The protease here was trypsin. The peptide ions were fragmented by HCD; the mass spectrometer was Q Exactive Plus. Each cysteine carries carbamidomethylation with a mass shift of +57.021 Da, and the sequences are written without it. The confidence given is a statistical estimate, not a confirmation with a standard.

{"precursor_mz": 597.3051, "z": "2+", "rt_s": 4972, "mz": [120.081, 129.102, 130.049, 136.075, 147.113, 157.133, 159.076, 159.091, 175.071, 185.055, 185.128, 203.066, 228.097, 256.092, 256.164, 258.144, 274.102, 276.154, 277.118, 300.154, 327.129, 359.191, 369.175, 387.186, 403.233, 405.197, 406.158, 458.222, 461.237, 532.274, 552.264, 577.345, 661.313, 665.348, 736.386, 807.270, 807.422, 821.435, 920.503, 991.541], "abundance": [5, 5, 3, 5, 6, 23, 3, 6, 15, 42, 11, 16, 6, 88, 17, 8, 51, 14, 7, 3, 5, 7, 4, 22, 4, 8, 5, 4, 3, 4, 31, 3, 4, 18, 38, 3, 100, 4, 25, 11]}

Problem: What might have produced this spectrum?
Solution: {"DSAIAAIFEEK": "99%"}

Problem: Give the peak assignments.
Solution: 120.081 -> imm F, 129.102 -> y1-H2O, 147.113 -> y1, 157.133 -> internal AI-CO, 159.076 -> internal SA, 175.071 -> a2, 185.055 -> b2-H2O, 185.128 -> internal AI, 203.066 -> b2, 256.092 -> b3-H2O, 256.164 -> internal AIA, 258.144 -> y2-H2O, 274.102 -> b3, 276.154 -> y2, 277.118 -> internal FE, 359.191 -> a4, 369.175 -> b4-H2O, 387.186 -> b4, 403.233 -> internal AAIF, 405.197 -> y3, 406.158 -> internal FEE, 458.222 -> b5, 461.237 -> internal AIFE, 552.264 -> y4, 665.348 -> y5, 736.386 -> y6, 807.422 -> y7, 920.503 -> y8, 991.541 -> y9

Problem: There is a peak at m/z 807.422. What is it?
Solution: The identity of the m/z 807.422 peak is y7: the last 7 residues (AAIFEEK), charge 1+.

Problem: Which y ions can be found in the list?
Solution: y1, y2, y3, y4, y5, y6, y7, y8 and y9.